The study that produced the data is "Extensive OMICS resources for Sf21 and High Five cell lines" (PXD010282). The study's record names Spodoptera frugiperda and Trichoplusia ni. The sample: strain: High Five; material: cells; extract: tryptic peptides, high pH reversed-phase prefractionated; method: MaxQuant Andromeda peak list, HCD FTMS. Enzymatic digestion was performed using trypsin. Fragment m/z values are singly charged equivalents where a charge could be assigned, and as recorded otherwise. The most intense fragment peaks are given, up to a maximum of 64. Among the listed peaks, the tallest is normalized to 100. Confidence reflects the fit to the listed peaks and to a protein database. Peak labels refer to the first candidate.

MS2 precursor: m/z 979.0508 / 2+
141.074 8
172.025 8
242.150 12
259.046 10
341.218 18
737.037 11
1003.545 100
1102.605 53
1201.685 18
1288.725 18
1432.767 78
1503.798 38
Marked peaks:
- y8, 1003.545
- y9, 1102.605
- y10, 1201.685
- y11, 1288.725
- y13, 1432.767
- y14, 1503.798
- b3, 341.218
- internal-LQ, 242.150
Rank 1: VLQLAGSSVVPIMYQVPR
Chance of being right: 0.90
Alternatives: none
Modifications: none
Molecular formula: C89H149N23O24S
Calculated monoisotopic mass: 1956.0867 Da
Cleavages seen: 7 of 17
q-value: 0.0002
Precursor neutral mass: 1956.087 Da